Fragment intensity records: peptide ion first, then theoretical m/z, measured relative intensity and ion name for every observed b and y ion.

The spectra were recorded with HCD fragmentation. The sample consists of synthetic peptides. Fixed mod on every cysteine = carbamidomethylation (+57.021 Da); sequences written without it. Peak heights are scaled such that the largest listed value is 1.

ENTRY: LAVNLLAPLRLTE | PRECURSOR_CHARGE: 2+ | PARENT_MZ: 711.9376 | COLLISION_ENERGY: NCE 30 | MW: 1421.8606
ProductMz|Abund|label
1309.784|0.02|y12
1238.747|0.05|y11
1174.767|0.02|b11
1139.678|0.25|y10
1061.683|0.02|b10
1025.635|0.18|y9
912.551|0.84|y8
799.467|1.00|y7
728.430|0.95|y6
695.445|0.03|b7
631.377|0.02|y5
624.408|0.07|b6
531.345|0.01|b10^2
518.293|0.05|y4
511.324|0.25|b5
398.240|0.26|b4
364.719|0.01|y6^2
284.197|0.10|b3
249.108|0.04|y2
185.128|0.27|b2
148.060|0.05|y1

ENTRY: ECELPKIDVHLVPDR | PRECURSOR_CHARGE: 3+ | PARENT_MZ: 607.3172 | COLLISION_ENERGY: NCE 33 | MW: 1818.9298
ProductMz|Abund|label
1288.737|0.04|y11
1191.684|0.05|y10
1084.534|0.06|b9
1063.589|0.21|y9
985.466|0.13|b8
950.505|0.26|y8
845.951|0.02|y14^2
835.478|0.15|y7
765.936|0.08|y13^2
736.410|0.35|y6
701.414|0.14|y12^2
667.842|0.01|b11^2
644.872|0.98|y11^2
611.300|0.06|b10^2
599.351|1.00|y5
596.346|0.18|y10^2
532.298|0.15|y9^2
532.207|0.03|b4
486.267|0.61|y4
475.756|0.04|y8^2
419.123|0.23|b3
418.243|0.33|y7^2
387.199|0.62|y3
368.709|0.39|y6^2
290.146|0.02|y2
290.081|0.27|b2
175.119|0.40|y1

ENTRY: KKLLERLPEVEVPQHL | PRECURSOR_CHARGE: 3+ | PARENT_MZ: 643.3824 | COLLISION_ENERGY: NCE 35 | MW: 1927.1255
ProductMz|Abund|label
1434.868|0.07|b12
1335.799|0.07|b11
1206.757|0.01|b10
1107.688|0.02|b9
1047.547|0.03|y9
900.523|0.09|y15^2
881.593|0.02|b7
836.475|0.23|y14^2
830.493|0.11|b14^2
821.452|0.04|y7
779.933|0.16|y13^2
768.509|0.02|b6
766.464|0.08|b13^2
723.391|0.06|y12^2
722.383|0.03|y6
717.938|0.36|b12^2
668.403|0.41|b11^2
658.870|0.02|y11^2
612.408|0.01|b5
603.882|0.08|b10^2
593.341|0.09|y5
554.348|0.06|b9^2
524.277|0.01|y9^2
494.272|0.51|y4
489.827|0.02|b8^2
483.365|0.02|b4
441.300|0.02|b7^2
397.219|0.05|y3
384.758|0.01|b6^2
370.281|0.07|b3
269.161|1.00|y2
257.197|0.11|b2
247.640|0.02|y4^2
242.186|0.03|b4^2
132.102|0.04|y1
129.102|0.78|b2^2

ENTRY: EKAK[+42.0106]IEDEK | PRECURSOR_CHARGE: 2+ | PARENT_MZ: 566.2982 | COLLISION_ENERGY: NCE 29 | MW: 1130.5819
ProductMz|Abund|label
985.484|0.14|b8
874.452|1.00|y7
856.441|0.51|b7
803.415|0.35|y6
633.309|0.53|y5
612.372|0.07|b5
520.225|0.23|y4
501.777|0.27|y8^2
499.287|0.19|b4
391.182|0.25|y3
329.182|0.17|b3
276.155|0.96|y2
258.145|0.74|b2
147.113|0.59|y1

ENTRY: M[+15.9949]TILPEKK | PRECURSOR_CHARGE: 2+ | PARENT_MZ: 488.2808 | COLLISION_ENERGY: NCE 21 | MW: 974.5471
ProductMz|Abund|label
828.519|0.13|y7
727.471|0.64|y6
701.354|0.37|b6
614.387|0.75|y5
501.303|1.00|y4
475.258|0.55|b4
404.250|0.02|y3
364.239|0.03|y6^2
362.174|0.60|b3
275.208|0.83|y2
249.090|0.62|b2
147.113|0.24|y1

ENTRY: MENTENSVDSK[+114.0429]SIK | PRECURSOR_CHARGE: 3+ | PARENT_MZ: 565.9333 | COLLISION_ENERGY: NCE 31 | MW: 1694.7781
ProductMz|Abund|label
1220.612|0.04|y10
1091.569|0.10|y9
977.526|0.12|y8
890.494|0.17|y7
806.299|0.14|b7
791.426|1.00|y6
782.876|0.07|y13^2
719.266|0.08|b6
718.355|0.08|y12^2
676.399|0.23|y5
661.333|0.07|y11^2
605.224|0.06|b5
589.367|0.06|y4
546.288|0.06|y9^2
476.181|0.03|b4
445.751|0.04|y7^2
396.217|0.03|y6^2
375.133|0.04|b3
347.229|0.12|y3
261.090|0.14|b2
260.197|0.05|y2
147.113|0.16|y1